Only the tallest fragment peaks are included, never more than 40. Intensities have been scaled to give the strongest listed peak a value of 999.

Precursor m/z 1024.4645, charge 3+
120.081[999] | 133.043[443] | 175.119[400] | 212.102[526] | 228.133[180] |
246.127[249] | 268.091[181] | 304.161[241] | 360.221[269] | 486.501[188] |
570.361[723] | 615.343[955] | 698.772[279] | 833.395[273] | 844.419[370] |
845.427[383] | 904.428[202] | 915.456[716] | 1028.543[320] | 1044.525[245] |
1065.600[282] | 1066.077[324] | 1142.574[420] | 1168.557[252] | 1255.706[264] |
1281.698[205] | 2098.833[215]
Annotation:
mz,ion
120.081,imm(F)
133.043,imm(C(cam))
175.119,y1
228.133,int. LN
304.161,y2
615.343,y5
844.419,y7
845.427,y7 M+1
915.456,y8
1028.543,y9
1142.574,y10
Candidate: QDFEENGSM(ox)ENVC(cam)LFLNLANDPTIER (prob. 90%)
PTMs: oxidation on M9 and carbamidomethylation on C13; Elemental formula: C129H199N35O48S2; Monoisotopic mass: 3070.3648 Da; Precursor mass error: +2.2 ppm; Bond coverage: 7 of 25; Order not fixed by the main ion series: Q1-L16, N20-D21, P22-I24

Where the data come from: Proteins were digested with trypsin. Instrument of acquisition: Q Exactive HF.